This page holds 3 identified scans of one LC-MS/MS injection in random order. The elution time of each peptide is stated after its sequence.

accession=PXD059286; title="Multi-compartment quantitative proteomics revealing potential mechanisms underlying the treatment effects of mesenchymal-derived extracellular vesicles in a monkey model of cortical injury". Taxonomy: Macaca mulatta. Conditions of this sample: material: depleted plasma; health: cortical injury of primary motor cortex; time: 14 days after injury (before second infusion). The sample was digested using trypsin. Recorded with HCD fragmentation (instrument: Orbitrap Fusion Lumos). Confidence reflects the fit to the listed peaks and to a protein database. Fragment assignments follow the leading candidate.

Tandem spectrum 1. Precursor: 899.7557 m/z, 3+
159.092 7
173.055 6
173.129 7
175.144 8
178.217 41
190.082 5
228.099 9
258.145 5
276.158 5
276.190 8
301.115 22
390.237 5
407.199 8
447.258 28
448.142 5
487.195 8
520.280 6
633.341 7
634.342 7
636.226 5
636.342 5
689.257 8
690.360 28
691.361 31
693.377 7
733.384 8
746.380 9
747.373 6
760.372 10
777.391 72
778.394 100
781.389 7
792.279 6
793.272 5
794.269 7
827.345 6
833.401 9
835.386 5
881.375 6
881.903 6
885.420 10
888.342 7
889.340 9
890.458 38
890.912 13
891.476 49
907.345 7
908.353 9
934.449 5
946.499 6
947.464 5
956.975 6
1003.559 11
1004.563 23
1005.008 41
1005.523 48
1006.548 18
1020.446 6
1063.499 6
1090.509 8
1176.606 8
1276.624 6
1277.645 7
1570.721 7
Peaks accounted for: 159.092 is Imm-W, 173.055 is b2, 258.145 is y2-H2O, 276.158 is y2, 301.115 is b3, 407.199 is y3, 487.195 is b4, 520.280 is y4, 689.257 is b6, 746.380 is y6, 833.401 is y7, 835.386 is y14-NH3^2, 946.499 is y8, 947.464 is y16-H2O^2, 1005.008 is y17^2, 1276.624 is y11
Assignment: N(+0.98)GQWSDPPKC(+57.02)LHAC(+57.02)VISPEIMEK
P(correct): 98%
Eluted at 92.4 min

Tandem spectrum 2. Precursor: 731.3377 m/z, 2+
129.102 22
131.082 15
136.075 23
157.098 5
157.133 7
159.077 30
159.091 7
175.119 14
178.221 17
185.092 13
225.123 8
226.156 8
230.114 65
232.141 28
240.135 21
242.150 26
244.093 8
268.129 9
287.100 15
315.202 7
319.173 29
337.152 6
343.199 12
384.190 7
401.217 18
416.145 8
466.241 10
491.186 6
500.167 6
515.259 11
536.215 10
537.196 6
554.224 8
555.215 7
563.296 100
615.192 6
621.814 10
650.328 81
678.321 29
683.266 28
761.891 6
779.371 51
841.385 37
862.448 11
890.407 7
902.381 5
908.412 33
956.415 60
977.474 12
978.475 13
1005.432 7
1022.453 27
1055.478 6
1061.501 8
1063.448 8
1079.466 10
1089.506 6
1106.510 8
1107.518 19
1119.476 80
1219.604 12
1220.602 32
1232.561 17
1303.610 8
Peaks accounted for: 131.082 is a2, 136.075 is Imm-Y, 159.077 is b2, 175.119 is y1, 230.114 is b3, 315.202 is a4, 343.199 is b4, 384.190 is y3-NH3, 401.217 is y3, 515.259 is y4, 678.321 is y5, 841.385 is y6, 956.415 is y7, 1119.476 is y8, 1232.561 is y9, 1303.610 is y10
Assignment: SAALYDYYNPER
P(correct): 99%
Eluted at 66.6 min

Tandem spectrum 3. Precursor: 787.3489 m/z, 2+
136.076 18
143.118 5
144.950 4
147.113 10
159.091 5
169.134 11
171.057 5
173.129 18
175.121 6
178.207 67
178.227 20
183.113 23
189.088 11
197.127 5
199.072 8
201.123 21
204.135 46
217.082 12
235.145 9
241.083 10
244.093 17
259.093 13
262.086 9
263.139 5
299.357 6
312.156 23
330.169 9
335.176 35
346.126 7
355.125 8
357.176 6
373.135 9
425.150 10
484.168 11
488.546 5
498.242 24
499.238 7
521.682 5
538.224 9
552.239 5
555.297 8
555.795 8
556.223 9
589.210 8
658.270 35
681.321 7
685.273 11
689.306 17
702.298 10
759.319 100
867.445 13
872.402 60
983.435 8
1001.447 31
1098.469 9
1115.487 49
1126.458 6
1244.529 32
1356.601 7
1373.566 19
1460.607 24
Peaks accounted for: 136.076 is Imm-Y, 147.113 is y1, 173.129 is a2, 183.113 is b2-H2O, 189.088 is int SE-CO, 199.072 is int SE-H2O, 201.123 is b2, 204.135 is y2, 217.082 is int SE, 241.083 is int EE-H2O, 244.093 is int EN, 259.093 is int EE, 262.086 is int TC(+57.02), 312.156 is b3-H2O, 330.169 is b3, 335.176 is y3, 346.126 is int SEE, 355.125 is int EEN-H2O, 357.176 is int NEI, 373.135 is int EEN, 425.150 is int TC(+57.02)Y, 498.242 is y4, 556.223 is b5-NH3, 658.270 is y5, 685.273 is b6-NH3, 702.298 is b6, 759.319 is y6, 872.402 is y7, 983.435 is y8-H2O, 1001.447 is y8, 1098.469 is y9-NH3, 1115.487 is y9, 1244.529 is y10, 1373.566 is y11, 1460.607 is y12
Assignment: LSEENEITC(+57.02)YMGK
P(correct): 99%
Eluted at 69.0 min